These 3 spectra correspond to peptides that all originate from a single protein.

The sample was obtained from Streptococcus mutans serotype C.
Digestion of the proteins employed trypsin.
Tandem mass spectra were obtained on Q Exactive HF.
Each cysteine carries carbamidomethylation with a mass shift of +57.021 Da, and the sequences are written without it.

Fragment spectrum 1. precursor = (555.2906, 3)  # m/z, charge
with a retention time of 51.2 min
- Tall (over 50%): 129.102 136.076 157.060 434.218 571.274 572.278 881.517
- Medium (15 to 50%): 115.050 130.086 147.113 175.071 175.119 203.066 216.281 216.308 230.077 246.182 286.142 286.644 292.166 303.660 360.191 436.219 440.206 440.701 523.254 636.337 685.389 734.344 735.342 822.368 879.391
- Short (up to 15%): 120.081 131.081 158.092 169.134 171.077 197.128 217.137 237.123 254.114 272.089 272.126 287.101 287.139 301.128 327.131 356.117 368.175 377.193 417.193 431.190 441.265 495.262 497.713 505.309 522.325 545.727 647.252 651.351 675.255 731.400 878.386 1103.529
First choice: SDSTTYKPVYYIVK
Posterior probability: 99%
Annotated peaks: y1 147.113 | y2 246.182 | y4 522.325 | y5 685.389 | y7 881.517 | y7++ 441.265 | y8++ 505.309 | y12++ 731.400 | b2 203.066 | b8++ 440.701 | y1-H2O 129.102 | y1-NH3 130.086 | b3-H2O 272.089 | a2 175.071 | internal PVY 360.191 | internal PVYY 523.254 | internal PVYYI 636.337 | imm. Y 136.076

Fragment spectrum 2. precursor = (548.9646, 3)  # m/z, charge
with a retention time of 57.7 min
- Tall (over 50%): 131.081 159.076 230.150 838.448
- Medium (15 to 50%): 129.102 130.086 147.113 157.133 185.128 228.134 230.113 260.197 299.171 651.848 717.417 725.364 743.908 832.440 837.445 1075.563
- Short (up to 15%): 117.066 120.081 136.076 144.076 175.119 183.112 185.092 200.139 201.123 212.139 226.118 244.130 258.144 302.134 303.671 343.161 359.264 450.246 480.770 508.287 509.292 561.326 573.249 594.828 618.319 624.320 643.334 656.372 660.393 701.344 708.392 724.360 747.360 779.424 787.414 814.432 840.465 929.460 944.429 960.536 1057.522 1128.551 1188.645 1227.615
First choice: SAALNLDKDGVSDVIK
Posterior probability: 99%
Annotated peaks: y1 147.113 | y2 260.197 | y3 359.264 | y5 561.326 | y6 660.393 | y7 717.417 | y8 832.440 | y9 960.536 | y9++ 480.770 | y10 1075.563 | y11 1188.645 | y11++ 594.828 | y12++ 651.848 | y13++ 708.392 | y14++ 743.908 | y15++ 779.424 | b2 159.076 | b3 230.113 | y1-H2O 129.102 | y1-NH3 130.086 | y8-H2O 814.432 | y12-NH3++ 643.334 | a2 131.081 | internal AL-CO 157.133 | internal AL 185.128 | internal LN-CO 200.139 | internal LN 228.134 | internal DK 244.130 | internal ALN 299.171 | internal VSD 302.134 | internal NLD 343.161

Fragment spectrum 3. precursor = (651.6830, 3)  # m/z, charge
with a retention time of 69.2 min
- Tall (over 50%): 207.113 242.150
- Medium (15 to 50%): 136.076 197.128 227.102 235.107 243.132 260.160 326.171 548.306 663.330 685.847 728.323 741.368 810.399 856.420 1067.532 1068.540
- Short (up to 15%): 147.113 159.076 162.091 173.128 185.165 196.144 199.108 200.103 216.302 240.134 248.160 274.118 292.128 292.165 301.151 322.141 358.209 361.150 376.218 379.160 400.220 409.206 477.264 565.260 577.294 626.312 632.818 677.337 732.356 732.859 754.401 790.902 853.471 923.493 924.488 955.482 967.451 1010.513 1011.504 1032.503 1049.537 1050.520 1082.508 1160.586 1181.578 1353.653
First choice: SAYKDYKPEVTAQVIQL
Posterior probability: 99%
Annotated peaks: y2 260.160 | b2 159.076 | b3 322.141 | b5 565.260 | b6 728.323 | b7 856.420 | b9 1082.508 | b10 1181.578 | b12 1353.653 | b12++ 677.337 | b13++ 741.368 | b14++ 790.902 | y2-H2O 242.150 | y2-NH3 243.132 | y16-H2O++ 924.488 | b11-H2O++ 632.818 | b13-H2O++ 732.356 | b13-NH3++ 732.859 | internal TAQ 301.151 | internal PEV 326.171 | internal VTAQ 400.220 | internal PEVTAQ 626.312 | imm. Y 136.076

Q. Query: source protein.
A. Foldase protein PrsA (prsA, Q8CVC6).

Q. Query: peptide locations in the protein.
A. SAYKDYKPEVTAQVIQL (138-154), SAALNLDKDGVSDVIK (204-219), SDSTTYKPVYYIVK (221-234).

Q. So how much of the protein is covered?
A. 14% coverage, from 47 of 333 residues.